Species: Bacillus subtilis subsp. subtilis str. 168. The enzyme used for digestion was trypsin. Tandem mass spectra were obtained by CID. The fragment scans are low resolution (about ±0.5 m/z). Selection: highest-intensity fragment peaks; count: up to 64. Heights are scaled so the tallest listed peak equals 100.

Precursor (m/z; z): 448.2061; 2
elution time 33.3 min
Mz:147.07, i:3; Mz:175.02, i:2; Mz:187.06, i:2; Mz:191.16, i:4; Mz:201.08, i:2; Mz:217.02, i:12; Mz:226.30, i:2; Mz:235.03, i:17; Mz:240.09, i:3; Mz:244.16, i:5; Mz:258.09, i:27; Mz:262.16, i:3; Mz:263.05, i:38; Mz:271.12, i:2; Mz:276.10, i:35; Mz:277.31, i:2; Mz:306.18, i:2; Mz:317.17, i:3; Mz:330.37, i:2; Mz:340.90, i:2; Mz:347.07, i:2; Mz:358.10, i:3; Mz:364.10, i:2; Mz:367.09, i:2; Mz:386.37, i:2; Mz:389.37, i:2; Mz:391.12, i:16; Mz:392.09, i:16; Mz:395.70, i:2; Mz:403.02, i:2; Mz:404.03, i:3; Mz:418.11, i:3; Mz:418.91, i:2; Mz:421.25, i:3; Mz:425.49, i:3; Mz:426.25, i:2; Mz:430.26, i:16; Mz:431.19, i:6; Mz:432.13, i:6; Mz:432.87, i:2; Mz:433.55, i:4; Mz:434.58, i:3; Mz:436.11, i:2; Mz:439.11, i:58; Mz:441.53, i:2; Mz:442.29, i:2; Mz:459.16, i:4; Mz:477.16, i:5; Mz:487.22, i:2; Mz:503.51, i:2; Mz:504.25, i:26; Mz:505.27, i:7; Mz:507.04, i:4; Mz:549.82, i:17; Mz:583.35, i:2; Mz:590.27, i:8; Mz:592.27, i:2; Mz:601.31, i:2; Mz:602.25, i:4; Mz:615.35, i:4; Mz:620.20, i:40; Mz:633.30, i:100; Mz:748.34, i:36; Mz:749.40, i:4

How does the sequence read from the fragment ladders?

Precursor: m/z 448.2061; charge: 2+; neutral mass: 894.398 Da.

Starting from water plus a proton (19.018), the y series reads from the C-terminus:
y1 147.07: +128.05 = K/Q
y2 276.10: +129.03 = E
y3 391.12: +115.02 = D
y4 504.25: +113.13 = L/I
y5 633.30: +129.05 = E
y6 748.34: +115.04 = D
Gap between the last y ion and the whole peptide (MH+): 147.06 = F

b ladder, starting at 1.007 for a proton, read from the N-terminus:
b2 263.05: +262.04 = a mass that would fit D + F, or D + M(+15.99), or M + M, or V + Y
b3 392.09: +129.04 = E
b5 620.20: +228.11 = a mass that would fit D + L/I, or E + V, or M + P, or N + N
From the final b ion to the whole peptide (MH+ minus water): 257.19 = a mass that would fit A + W, or C(+57.02) + P, or E + K/Q, or R + T

Answer: the peptide is FDEIDEK, with calculated mass 894.397 Da. Telling L from I or K from Q takes more than these masses.

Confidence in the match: very strong, 99%
What each peak is:
m/z 633.30: y5+
m/z 439.11: parent-H2O++
m/z 620.20: b5+
m/z 263.05: b2+
m/z 748.34: y6+
m/z 276.10: y2+
m/z 258.09: y2-H2O+
m/z 504.25: y4+
m/z 235.03: a2+
m/z 392.09: b3+
m/z 391.12: y3+
m/z 477.16: a4+
m/z 615.35: y5-H2O+
m/z 602.25: b5-H2O+
m/z 147.07: y1+
m/z 364.10: a3+